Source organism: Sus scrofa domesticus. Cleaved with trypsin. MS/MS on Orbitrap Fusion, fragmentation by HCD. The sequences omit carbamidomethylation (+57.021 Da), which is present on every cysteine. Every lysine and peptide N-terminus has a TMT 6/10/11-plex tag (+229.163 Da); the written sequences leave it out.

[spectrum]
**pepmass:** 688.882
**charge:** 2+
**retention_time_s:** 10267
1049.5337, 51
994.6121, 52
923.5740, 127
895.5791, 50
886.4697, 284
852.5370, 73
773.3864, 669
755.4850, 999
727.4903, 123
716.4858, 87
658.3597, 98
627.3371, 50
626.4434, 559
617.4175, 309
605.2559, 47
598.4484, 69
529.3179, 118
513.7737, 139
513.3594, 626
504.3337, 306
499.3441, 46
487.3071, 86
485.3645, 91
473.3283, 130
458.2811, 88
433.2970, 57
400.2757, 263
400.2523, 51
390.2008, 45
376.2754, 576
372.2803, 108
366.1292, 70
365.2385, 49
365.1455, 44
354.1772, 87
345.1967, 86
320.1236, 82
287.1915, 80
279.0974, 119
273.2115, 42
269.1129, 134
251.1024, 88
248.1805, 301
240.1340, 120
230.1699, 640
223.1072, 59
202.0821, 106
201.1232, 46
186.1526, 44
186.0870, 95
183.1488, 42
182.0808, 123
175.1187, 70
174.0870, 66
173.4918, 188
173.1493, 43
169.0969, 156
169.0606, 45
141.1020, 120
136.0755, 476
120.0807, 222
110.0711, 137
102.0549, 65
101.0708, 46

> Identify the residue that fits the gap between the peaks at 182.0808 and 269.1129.
The distance between the peaks is 87.0321, which fits the residue mass of serine (S), 87.0320.

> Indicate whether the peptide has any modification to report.
Negative.

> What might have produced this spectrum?
1. GLLIEPAANSY	99%

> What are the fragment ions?
b5 (755.4850); intact tag (230.1699); b3 (513.3594); b4 (626.4434); Imm-Y (136.0755); b2 (400.2757); y2 (269.1129); b7 (923.5740); a5 (727.4903); y1 (182.0808); int(PAA) (240.1340); a2 (372.2803); a3 (485.3645); y2-18 (251.1024); int(PAAN) (354.1772); b1 (287.1915); b6 (852.5370); y3-17 (366.1292); a4 (598.4484); Imm-E (102.0549); b8 (994.6121); a7 (895.5791); y6-17 (605.2559); y3-18 (365.1455)

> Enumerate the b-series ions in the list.
b1, b2, b3, b4, b5, b6, b7 and b8.